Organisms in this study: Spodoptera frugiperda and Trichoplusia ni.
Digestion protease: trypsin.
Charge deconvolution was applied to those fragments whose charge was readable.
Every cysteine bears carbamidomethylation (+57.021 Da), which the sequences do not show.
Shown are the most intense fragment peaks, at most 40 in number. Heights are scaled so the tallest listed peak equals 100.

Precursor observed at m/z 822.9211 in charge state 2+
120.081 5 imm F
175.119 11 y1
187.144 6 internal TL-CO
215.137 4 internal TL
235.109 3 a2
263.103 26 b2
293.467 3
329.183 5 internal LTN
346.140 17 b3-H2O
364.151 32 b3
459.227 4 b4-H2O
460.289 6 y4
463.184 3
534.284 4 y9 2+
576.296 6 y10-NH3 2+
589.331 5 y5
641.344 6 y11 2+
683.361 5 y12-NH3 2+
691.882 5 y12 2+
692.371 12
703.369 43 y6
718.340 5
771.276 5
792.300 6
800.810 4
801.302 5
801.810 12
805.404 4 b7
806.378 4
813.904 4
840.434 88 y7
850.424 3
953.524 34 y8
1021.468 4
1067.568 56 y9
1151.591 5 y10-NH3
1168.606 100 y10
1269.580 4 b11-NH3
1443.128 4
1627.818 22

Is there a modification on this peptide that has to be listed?
None.

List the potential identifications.
FDTLTNLHNETLAR
Posterior probability: 0.99

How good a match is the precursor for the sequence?
Error in ppm: +0.6 (calculated m/z 822.9206).